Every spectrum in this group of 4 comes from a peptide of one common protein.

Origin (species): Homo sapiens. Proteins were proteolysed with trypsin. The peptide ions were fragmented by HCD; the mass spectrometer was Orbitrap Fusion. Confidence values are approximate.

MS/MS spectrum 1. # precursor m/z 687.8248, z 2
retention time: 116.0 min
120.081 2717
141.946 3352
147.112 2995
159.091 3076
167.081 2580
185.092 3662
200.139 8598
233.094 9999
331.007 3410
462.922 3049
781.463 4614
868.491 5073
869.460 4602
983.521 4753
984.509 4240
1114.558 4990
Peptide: EMMDSFQFLVK (high, 99%)
Assignments:
120.081 immonium F
147.112 y1
233.094 a2
781.463 y6
868.491 y7
983.521 y8
1114.558 y9

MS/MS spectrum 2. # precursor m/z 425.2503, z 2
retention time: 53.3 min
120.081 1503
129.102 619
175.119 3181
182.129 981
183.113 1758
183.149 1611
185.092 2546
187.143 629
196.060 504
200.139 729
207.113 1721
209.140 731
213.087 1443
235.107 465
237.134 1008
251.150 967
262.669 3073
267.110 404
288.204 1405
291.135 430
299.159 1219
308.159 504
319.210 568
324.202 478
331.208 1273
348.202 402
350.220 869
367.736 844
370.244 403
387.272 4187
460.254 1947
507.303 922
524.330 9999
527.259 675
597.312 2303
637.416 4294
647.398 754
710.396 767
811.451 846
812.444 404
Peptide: DPLHVLR (high, 99%)
Assignments:
175.119 y1
185.092 a2
209.140 internal HV-CO
213.087 b2
237.134 internal HV
251.150 internal LH
262.669 y4^2
288.204 y2
308.159 b3-H2O
319.210 y5^2
348.202 internal PLH
350.220 internal LHV
367.736 y6^2
370.244 y3-NH3
387.272 y3
507.303 y4-NH3
524.330 y4
637.416 y5

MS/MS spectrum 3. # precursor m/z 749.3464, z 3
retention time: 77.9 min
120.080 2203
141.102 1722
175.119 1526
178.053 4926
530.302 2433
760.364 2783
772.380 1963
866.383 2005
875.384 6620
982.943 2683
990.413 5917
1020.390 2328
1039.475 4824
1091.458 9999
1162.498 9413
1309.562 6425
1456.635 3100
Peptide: APLSFHHFFATDDDDNLQR (high, 99%)
Assignments:
120.080 immonium F
141.102 a2
175.119 y1
530.302 y4
760.364 y6
772.380 b7-H2O
875.384 y7
982.943 y16^2
990.413 y8
1039.475 y17^2
1091.458 y9
1162.498 y10
1309.562 y11
1456.635 y12

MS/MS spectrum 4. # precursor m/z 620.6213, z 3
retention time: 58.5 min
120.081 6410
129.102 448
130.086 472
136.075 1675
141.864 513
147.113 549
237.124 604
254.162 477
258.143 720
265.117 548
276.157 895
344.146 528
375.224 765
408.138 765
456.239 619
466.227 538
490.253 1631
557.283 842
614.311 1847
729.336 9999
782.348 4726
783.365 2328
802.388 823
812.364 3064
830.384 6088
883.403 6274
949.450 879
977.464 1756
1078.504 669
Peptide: RPMATGDTFTYEDVEK (high, 99%)
Assignments:
120.081 immonium F
129.102 y1-H2O
130.086 y1-NH3
136.075 immonium Y
147.113 y1
237.124 internal TY-CO
254.162 b2
258.143 y2-H2O
265.117 internal TY
276.157 y2
344.146 internal EDV
375.224 y3
408.138 internal YED
456.239 b4
490.253 y4
557.283 b5
614.311 b6
729.336 b7
782.348 y6
802.388 a8
812.364 b8-H2O
830.384 b8
883.403 y7
977.464 b9
1078.504 b10

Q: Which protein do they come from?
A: Extracellular matrix organizing protein FRAS1 (FRAS1, Q86XX4).